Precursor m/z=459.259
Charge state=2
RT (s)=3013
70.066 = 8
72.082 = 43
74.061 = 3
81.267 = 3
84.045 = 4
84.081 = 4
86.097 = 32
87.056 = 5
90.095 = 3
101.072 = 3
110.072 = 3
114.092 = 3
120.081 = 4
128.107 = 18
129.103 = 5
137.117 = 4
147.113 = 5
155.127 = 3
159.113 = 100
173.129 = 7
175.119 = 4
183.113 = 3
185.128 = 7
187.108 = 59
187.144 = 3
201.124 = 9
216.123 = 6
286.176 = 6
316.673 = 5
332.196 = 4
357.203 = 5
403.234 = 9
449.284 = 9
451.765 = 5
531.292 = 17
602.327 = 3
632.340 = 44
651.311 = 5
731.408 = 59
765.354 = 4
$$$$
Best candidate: SVVTQAFR(+10.01) (confidence 99%)
Monoisotopic mass: 916.5006 Da
Share of listed intensity explained: 74%
Backbone bonds with an ion: 6 of 7
Protein: Asparagine--tRNA ligase, cytoplasmic (AsnRS, Q9V434)
Protein positions: 260-267
Species: Drosophila melanogaster
Observed mass: 916.503 Da
Fragment assignments:
159.113  a2
187.108  b2
731.408  y6
632.340  y5
72.082  immonium V
531.292  y4
201.124  VT internal
403.234  y3
185.128  y1
173.129  VT-CO internal
286.176  b3
357.203  y6-H2O²⁺
316.673  y5²⁺
332.196  y2
84.045  immonium Q-NH3
120.081  immonium F
101.072  immonium Q
74.061  immonium T
183.113  VT-H2O internal

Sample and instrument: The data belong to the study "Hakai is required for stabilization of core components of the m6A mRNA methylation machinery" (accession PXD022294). Sampled organism(s): Drosophila melanogaster. Experimental condition: strain: S2R+; material: cells; silac mix: Hakai knockdown (heavy) vs lacZ control knockdown (light), forward. The protease used was trypsin. Instrument used: Q Exactive Plus. Fragmentation used: HCD.